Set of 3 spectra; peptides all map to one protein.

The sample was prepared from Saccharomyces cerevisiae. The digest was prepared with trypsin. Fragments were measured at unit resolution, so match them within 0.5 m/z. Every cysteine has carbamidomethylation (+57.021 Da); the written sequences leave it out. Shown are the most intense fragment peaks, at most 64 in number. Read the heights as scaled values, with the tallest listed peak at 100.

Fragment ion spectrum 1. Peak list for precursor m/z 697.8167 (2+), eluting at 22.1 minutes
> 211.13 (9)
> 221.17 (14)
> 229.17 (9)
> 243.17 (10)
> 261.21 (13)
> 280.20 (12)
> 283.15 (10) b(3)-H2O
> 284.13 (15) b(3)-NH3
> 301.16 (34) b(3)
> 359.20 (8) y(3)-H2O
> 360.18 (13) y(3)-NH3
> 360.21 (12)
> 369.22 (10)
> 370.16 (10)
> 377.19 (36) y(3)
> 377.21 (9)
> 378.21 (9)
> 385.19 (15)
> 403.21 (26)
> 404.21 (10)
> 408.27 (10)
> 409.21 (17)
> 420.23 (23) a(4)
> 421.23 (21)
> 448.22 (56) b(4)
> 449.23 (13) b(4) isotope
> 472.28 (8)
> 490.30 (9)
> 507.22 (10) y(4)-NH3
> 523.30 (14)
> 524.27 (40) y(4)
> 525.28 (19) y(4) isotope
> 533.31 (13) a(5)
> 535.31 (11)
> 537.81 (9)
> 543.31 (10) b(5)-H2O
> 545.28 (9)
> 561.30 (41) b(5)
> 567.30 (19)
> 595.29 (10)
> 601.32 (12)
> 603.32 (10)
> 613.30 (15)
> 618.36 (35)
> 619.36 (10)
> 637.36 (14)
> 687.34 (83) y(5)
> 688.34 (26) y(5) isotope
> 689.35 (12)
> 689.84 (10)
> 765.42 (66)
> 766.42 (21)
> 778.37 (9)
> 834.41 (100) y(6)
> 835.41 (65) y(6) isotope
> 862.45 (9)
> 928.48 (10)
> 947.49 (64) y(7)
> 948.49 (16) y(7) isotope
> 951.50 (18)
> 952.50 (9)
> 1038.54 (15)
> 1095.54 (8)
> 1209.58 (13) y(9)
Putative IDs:
- ANDFIFYFDDK [99%]

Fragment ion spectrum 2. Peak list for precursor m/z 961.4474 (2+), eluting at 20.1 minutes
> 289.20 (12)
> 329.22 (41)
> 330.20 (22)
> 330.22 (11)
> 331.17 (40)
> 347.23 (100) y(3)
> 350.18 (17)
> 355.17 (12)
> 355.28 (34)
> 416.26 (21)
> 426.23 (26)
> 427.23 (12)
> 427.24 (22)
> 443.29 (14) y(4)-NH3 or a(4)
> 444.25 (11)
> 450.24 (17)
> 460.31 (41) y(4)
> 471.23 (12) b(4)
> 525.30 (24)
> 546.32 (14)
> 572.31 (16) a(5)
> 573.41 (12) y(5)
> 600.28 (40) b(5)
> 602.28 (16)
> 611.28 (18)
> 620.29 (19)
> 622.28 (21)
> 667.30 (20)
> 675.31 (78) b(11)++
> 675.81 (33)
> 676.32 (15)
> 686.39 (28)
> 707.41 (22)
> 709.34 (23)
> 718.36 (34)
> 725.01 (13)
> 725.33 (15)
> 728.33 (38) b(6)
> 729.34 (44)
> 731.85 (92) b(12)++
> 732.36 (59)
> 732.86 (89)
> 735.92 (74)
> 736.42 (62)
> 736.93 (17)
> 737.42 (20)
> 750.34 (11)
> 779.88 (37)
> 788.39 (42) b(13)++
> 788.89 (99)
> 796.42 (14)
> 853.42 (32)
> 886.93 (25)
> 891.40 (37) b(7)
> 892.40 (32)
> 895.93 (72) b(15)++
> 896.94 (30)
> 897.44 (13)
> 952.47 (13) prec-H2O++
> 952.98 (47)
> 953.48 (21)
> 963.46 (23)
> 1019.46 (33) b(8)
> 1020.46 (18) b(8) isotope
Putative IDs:
- HGFEEQYQSDQLLQSL [99%]

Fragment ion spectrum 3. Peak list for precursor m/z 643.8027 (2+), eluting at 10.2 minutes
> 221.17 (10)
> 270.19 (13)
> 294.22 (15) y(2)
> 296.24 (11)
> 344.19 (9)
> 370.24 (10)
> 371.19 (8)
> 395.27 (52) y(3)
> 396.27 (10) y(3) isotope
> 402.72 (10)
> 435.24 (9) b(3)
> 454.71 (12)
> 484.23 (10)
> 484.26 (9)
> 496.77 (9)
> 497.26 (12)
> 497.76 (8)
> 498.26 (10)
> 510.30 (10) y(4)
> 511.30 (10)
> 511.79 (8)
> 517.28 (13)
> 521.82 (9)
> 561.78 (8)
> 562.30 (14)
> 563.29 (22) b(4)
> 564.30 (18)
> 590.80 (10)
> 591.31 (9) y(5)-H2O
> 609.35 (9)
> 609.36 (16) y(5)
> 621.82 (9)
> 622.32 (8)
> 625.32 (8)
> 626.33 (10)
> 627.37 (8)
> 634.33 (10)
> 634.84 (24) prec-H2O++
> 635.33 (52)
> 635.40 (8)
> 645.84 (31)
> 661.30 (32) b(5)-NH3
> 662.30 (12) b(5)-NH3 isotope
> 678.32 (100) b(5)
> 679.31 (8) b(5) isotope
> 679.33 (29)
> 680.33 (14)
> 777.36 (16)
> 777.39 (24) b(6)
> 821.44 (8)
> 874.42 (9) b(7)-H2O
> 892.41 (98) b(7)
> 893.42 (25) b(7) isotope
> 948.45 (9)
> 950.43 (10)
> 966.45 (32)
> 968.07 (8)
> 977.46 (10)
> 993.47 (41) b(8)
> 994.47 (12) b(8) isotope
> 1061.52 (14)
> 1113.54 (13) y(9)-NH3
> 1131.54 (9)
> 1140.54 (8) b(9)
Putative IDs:
- RDYQDVDTFK [99%]

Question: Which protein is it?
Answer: Target of rapamycin complex 1 subunit KOG1 (KOG1, P38873).